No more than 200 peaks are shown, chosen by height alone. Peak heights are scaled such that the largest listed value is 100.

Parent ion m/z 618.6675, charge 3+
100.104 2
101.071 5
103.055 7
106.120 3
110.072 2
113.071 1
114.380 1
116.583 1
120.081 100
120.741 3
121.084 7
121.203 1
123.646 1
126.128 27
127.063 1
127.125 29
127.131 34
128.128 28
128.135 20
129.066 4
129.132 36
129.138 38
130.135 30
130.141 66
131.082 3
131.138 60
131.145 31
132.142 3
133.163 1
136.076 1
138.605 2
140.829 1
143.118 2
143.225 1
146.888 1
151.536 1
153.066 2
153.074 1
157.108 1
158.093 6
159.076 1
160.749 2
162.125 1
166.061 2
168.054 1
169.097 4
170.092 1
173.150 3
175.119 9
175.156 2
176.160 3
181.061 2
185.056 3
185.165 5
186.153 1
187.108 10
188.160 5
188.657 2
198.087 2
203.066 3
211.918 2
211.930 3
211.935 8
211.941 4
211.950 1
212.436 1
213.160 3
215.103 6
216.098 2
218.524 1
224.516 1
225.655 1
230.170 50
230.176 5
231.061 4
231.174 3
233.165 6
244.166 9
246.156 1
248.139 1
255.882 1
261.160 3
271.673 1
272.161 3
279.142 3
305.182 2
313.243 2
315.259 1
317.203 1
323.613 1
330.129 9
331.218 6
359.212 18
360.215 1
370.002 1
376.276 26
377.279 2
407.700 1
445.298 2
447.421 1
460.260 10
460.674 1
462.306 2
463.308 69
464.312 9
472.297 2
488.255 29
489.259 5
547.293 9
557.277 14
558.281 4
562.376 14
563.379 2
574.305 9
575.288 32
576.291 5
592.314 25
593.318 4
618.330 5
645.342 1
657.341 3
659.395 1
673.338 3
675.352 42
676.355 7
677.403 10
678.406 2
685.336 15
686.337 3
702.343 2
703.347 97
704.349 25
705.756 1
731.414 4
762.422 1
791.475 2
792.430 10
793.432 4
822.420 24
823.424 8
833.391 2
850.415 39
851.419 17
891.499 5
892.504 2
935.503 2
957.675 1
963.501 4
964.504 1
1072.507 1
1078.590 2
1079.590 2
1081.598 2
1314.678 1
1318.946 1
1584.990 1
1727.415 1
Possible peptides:
1) (+229.16)-EESQFIVDDVSK(+229.16) (99%)
Chemical formula: C76[13C]8H134N16[15N]2O28; Calculated mass: 1852.9824 Da; Explained intensity: 84%; Protein: Dynein light chain Tctex-type (Dlc90F, Q94524); Residues the ladder does not order: none
Peaks accounted for: Imm-Q 101.071, Imm-F 120.081, Imm-F 13C 121.084, tag reporter 126.128, tag reporter 127.125, tag reporter 127.131, tag reporter 128.128, tag reporter 128.135, tag reporter 129.132, tag reporter 129.138, tag reporter 130.135, tag reporter 130.141, tag reporter 131.138, tag reporter 131.145, tag reporter 13C 132.142, int(VS-H2O) 169.097, int(IV-CO) 185.165, int(VS) 187.108, int(SQ-H2O) 198.087, int(DD-CO) 203.066, int(IV) 213.160, int(VD) 215.103, int(SQ) 216.098, intact tag 230.170, int(DD) 231.061, intact tag 13C 231.174, int(FI-CO) 233.165, int(FI) 261.160, int(VDD) 330.129, a1 331.218, b1 359.212, b1 13C 360.215, y1 376.276, y1 13C 377.279, y2-H2O 445.298, a2 460.260, y2 463.308, y2 13C 464.312, b2 488.255, b2 13C 489.259, a3 547.293, b3-H2O 557.277, b3-H2O 13C 558.281, y3 562.376, y3 13C 563.379, b3 575.288, b3 13C 576.291, y4-H2O 659.395, a4 675.352, a4 13C 676.355, y4 677.403, y4 13C 678.406, b4-H2O 685.336, b4-H2O 13C 686.337, b4 703.347, b4 13C 704.349, y5 792.430, y5 13C 793.432, a5 822.420, a5 13C 823.424, b5-NH3 833.391, b5 850.415, b5 13C 851.419, y6 891.499, y6 13C 892.504, a6 935.503, b6 963.501, b6 13C 964.504

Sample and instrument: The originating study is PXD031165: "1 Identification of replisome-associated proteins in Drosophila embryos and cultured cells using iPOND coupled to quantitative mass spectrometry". The analysed material came from Drosophila melanogaster. Digestion: trypsin. Fragmentation mode: HCD.